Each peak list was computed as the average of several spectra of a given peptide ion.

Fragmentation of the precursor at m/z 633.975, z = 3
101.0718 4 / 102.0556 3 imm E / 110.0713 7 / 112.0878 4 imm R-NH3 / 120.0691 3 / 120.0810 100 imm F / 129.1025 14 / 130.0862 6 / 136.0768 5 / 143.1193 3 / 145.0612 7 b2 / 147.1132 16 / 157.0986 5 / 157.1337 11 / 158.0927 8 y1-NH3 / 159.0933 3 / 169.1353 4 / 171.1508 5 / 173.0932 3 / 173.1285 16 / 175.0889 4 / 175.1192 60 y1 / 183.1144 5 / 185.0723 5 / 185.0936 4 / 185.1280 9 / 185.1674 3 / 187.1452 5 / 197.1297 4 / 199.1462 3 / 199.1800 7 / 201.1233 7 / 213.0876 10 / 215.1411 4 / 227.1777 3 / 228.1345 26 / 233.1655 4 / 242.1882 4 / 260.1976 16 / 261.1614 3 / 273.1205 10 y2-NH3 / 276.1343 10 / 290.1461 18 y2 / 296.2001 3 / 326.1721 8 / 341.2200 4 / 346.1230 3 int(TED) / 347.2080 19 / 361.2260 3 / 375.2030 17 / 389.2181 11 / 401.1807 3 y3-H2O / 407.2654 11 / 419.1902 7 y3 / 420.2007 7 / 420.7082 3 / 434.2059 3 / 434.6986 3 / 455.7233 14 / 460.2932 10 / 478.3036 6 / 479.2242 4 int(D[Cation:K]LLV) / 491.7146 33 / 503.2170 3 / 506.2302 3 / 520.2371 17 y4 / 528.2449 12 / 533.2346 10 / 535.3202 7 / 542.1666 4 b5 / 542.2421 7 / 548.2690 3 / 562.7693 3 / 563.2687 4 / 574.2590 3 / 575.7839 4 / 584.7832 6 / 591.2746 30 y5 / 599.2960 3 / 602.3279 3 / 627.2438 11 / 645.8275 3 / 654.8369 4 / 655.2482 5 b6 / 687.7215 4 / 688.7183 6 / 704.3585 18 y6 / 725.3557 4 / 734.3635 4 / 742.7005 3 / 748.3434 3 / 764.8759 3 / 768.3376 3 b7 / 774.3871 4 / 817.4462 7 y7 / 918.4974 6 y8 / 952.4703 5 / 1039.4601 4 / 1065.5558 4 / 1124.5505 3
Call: SGFPDLLVDTLLATEDR + a potassium ion in place of a proton (+37.956 Da) (site open) - high

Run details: Sample species: Escherichia coli. Fragmentation was carried out by HCD.